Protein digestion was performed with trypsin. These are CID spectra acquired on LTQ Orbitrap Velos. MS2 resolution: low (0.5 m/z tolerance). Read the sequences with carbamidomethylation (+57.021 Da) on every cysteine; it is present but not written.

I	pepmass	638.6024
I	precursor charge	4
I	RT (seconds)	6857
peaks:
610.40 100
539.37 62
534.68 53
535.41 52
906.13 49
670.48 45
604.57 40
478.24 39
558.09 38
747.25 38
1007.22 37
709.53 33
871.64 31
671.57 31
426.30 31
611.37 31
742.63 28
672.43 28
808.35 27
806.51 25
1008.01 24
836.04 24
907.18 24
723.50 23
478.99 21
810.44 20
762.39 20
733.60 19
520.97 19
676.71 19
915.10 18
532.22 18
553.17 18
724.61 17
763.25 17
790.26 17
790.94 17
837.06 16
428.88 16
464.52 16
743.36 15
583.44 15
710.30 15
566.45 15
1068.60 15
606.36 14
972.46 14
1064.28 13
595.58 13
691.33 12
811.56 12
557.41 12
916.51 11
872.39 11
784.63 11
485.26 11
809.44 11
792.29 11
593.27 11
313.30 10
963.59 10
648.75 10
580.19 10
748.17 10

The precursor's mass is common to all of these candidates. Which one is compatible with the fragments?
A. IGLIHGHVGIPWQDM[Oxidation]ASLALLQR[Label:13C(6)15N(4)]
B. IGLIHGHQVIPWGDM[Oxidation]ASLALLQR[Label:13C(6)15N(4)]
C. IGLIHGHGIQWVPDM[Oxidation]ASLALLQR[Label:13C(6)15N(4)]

Answer: B

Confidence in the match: 99%
Annotated peaks:
m/z 313.30: y2
m/z 426.30: y3
m/z 428.88: b8(2+)
m/z 478.24: b9(2+)
m/z 539.37: y4
m/z 583.44: b11(2+)
m/z 610.40: y5
m/z 611.37: y5 M+1
m/z 676.71: b12(2+)
m/z 709.53: b20(3+)
m/z 723.50: y6
m/z 742.63: y13(2+)
m/z 747.25: b21(3+)
m/z 762.39: b14(2+)
m/z 810.44: y7
m/z 811.56: y7 M+1
m/z 836.04: b15(2+)
m/z 871.64: b16(2+)
m/z 906.13: b17-H2O(2+)
m/z 915.10: b17(2+)
m/z 1007.22: b19(2+)
m/z 1068.60: b10